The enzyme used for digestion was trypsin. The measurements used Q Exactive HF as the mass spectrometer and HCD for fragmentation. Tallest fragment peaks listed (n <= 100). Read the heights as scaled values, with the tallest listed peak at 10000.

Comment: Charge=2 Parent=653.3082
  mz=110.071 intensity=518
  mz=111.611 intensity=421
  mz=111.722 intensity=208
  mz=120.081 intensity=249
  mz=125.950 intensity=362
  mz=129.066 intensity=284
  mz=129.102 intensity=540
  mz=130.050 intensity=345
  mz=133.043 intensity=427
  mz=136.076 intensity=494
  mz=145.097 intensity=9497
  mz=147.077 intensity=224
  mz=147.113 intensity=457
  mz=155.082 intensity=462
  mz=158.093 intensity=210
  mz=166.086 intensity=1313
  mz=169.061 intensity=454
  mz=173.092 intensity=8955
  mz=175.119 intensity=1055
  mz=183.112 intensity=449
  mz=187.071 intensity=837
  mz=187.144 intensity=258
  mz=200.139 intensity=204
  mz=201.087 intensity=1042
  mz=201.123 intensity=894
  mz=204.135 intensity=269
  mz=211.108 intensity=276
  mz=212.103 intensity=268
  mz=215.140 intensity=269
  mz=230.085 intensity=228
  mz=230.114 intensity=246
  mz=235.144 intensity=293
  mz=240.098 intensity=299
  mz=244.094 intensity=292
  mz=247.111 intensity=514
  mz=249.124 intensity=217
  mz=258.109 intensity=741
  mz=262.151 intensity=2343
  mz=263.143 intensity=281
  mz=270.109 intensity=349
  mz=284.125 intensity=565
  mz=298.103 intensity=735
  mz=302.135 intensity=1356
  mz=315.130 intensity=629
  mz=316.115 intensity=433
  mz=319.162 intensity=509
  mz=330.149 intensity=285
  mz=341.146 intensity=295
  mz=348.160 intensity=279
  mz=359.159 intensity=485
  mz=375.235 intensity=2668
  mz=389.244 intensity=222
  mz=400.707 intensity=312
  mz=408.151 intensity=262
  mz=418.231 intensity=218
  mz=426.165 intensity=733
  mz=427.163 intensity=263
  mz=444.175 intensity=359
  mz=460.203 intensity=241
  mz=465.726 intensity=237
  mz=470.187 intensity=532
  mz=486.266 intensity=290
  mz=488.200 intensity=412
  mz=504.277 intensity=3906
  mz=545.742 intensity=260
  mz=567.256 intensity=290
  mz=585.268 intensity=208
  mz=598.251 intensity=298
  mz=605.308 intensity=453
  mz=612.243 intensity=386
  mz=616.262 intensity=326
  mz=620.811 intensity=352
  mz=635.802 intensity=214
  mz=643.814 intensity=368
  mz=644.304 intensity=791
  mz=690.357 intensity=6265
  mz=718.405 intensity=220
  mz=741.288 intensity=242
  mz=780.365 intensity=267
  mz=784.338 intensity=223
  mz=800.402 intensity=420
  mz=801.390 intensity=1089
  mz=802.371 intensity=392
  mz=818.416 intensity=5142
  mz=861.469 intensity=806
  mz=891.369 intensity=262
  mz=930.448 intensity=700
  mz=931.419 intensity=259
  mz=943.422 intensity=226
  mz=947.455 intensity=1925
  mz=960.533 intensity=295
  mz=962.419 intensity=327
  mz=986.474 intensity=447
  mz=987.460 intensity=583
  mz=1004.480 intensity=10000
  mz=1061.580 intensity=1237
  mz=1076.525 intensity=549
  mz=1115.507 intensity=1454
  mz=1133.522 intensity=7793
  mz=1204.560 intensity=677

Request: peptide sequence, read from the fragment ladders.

The 2+ precursor at m/z 653.3082 corresponds to a neutral mass of 1304.602 Da.

y series read C-terminus first; origin at water plus a proton (19.018):
y1 175.119: +156.101 = R
y2 262.151: +87.032 = S
y3 375.235: +113.084 = L/I
y4 504.277: +129.042 = E
y5 690.357: +186.080 = W
y6 818.416: +128.059 = Q
y7 947.455: +129.039 = E
y8 1004.480: +57.025 = G
y9 1133.522: +129.042 = E
y10 1204.560: +71.038 = A
Remaining mass between the last y ion and MH+: 101.05 = T

The b-ion series, read from the N-terminus, with a start of 1.007 (one proton):
b2 173.092: +172.085 = a gap that fits A + T (order open)
b3 302.135: +129.043 = E
b4 359.159: +57.024 = G
b5 488.200: +129.041 = E
b6 616.262: +128.062 = Q

Matched peptide: TAEGEQWELSR. Calculated mass: 1304.600 Da. The steps do not tell L from I, so the letters chosen there are not shown by the ladders.

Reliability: 99%
Ions assigned:
1004.48: y8
145.10: a2
173.09: b2
1133.52: y9
690.36: y5
818.42: y6
504.28: y4
375.24: y3
262.15: y2
947.46: y7
1115.51: y9-H2O
302.14: b3
801.39: y6-NH3
175.12: y1
201.09: internal AE
201.12: internal LS
187.07: internal EG
644.30: precursor-H2O^2+
258.11: internal EQ
298.10: internal EGE-H2O
1204.56: y10
315.13: internal GEQ
987.46: y8-NH3
284.13: b3-H2O
470.19: b5-H2O
359.16: b4
155.08: b2-H2O
169.06: internal EG-H2O
183.11: internal LS-H2O
986.47: y8-H2O
316.12: internal EGE
800.40: y6-H2O
488.20: b5
444.18: internal EGEQ
616.26: b6
400.71: y6-H2O^2+
240.10: internal EQ-H2O
598.25: b6-H2O
341.15: b4-H2O
486.27: y4-H2O
230.11: internal EQ-CO
460.20: a5
158.09: y1-NH3